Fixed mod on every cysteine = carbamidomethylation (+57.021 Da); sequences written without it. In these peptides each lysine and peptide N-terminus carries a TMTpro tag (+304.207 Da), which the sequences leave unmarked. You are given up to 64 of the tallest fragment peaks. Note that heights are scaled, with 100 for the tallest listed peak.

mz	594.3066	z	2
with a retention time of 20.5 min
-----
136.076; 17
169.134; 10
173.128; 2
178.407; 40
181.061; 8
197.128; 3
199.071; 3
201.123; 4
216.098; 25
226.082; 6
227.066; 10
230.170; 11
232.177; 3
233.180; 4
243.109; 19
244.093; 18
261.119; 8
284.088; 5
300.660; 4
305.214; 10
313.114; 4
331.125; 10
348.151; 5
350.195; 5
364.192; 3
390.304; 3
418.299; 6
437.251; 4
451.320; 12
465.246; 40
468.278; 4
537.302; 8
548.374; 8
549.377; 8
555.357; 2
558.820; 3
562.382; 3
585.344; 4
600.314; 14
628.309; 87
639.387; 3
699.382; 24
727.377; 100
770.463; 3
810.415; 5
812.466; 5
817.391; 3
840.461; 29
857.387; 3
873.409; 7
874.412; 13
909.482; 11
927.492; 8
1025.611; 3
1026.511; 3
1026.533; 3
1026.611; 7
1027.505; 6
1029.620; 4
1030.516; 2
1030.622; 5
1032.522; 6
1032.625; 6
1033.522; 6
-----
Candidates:
- CYVLSQN: fairly confident, 95%
Mods: only the fixed ones; Molecular formula: C45[13C]7H83N11[15N]2O16S; Monoisotopic mass: 1186.5977 Da; Precursor error: +0.8 ppm; Share of listed intensity explained: 62%; Protein match: Integrin alpha-6 (ITGA6, P23229); Position in protein: 154-160; Protein's organism: Homo sapiens; Observed mass: 1186.599 Da; Peptide ends: one end was not made by the enzyme
Identified fragments: 136.076: Imm-Y, 173.128: int. LS-CO, 201.123: int. LS, 216.098: int. SQ, 243.109: y2-H2O, 244.093: y2-NH3, 261.119: y2, 305.214: cleaved tag, 331.125: y3-NH3, 348.151: y3, 437.251: a1, 465.246: b1, 600.314: a2, 628.309: b2, 699.382: a3, 727.377: b3, 812.466: a4, 840.461: b4, 909.482: b5-H2O, 927.492: b5

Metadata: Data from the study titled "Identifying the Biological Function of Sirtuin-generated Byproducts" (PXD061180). The sample derives from Homo sapiens. Sample details: strain: HCT116; material: cell lysate; extract: soluble fraction after 48-58 °C heat gradient; multiplexed treatments: water control, O-acetyl-ADP-ribose, ADP-ribose, nicotinamide, NAD, AMP (1 mM each). Proteins were cut into peptides with trypsin. Acquisition details: instrument Orbitrap Fusion Lumos, fragmentation HCD.